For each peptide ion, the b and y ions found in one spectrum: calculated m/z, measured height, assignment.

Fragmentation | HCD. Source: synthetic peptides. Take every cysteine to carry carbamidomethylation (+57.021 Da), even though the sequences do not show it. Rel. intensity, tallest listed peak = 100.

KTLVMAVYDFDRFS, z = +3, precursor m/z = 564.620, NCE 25
106.050 : 10 (y1)
253.118 : 6 (y2)
287.175 : 1 (b5^2)
322.694 : 10 (b6^2)
336.161 : 10 (y5^2)
343.234 : 1 (b3)
372.228 : 5 (b7^2)
393.674 : 6 (y6^2)
409.219 : 8 (y3)
442.302 : 10 (b4)
453.760 : 2 (b8^2)
475.206 : 38 (y7^2)
511.273 : 1 (b9^2)
524.246 : 33 (y4)
524.740 : 2 (y8^2)
573.343 : 17 (b5)
644.380 : 84 (b6)
671.315 : 58 (y5)
720.371 : 12 (b12^2)
743.448 : 100 (b7)
786.342 : 81 (y6)
793.905 : 7 (b13^2)
906.512 : 7 (b8)
949.405 : 51 (y7)
1021.539 : 10 (b9)
1048.473 : 4 (y8)

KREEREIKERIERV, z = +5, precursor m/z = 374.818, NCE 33
118.086 : 6 (y1)
258.661 : 1 (y4^2)
274.187 : 7 (y2)
310.522 : 2 (y7^3)
336.711 : 16 (y5^2)
348.217 : 16 (y8^3)
350.198 : 7 (b5^2)
357.209 : 4 (b8^3)
400.223 : 7 (b9^3)
401.233 : 100 (y6^2)
403.230 : 14 (y3)
414.720 : 18 (b6^2)
443.265 : 10 (y10^3)
465.280 : 92 (y7^2)
471.262 : 15 (b7^2)
486.279 : 13 (y11^3)
516.314 : 12 (y4)
521.822 : 7 (y8^2)
529.293 : 22 (y12^3)
532.965 : 6 (b12^3)
543.289 : 4 (b4)
586.343 : 4 (y9^2)

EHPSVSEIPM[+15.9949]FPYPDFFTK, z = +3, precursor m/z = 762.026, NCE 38
147.113 : 18 (y1)
248.160 : 18 (y2)
267.109 : 45 (b2)
364.162 : 12 (b3)
395.229 : 13 (y3)
451.194 : 6 (b4)
507.750 : 2 (y8^2)
542.297 : 31 (y4)
550.262 : 11 (b5)
637.294 : 9 (b6)
657.324 : 7 (y5)
703.328 : 3 (y11^2)
754.377 : 100 (y6)
766.337 : 51 (b7)
879.421 : 52 (b8)
917.440 : 19 (y7)
917.442 : 19 (y15^2)
1014.493 : 63 (y8)
1123.509 : 4 (b10)
1161.562 : 21 (y9)

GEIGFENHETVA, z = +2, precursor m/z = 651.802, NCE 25
187.071 : 42 (b2)
189.123 : 27 (y2)
290.171 : 2 (y3)
300.155 : 21 (b3)
357.177 : 13 (b4)
419.214 : 1 (y4)
473.717 : 2 (y8^2)
502.228 : 3 (y9^2)
504.245 : 9 (b5)
507.220 : 2 (b9^2)
556.273 : 5 (y5)
557.744 : 24 (b10^2)
558.770 : 50 (y10^2)
607.278 : 21 (b11^2)
623.291 : 1 (y11^2)
633.288 : 4 (b6)
670.315 : 12 (y6)
799.358 : 25 (y7)
884.390 : 3 (b8)
946.427 : 24 (y8)
1003.448 : 100 (y9)
1013.432 : 8 (b9)
1114.480 : 53 (b10)
1116.532 : 19 (y10)
1213.548 : 3 (b11)

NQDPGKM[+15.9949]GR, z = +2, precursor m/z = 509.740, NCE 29
175.119 : 3 (y1)
232.140 : 5 (y2)
243.109 : 40 (b2)
331.176 : 44 (y6^2)
358.136 : 36 (b3)
379.176 : 6 (y3)
388.690 : 9 (y7^2)
452.719 : 10 (y8^2)
507.271 : 1 (y4)
564.292 : 5 (y5)
661.345 : 100 (y6)
776.372 : 29 (y7)
904.431 : 3 (y8)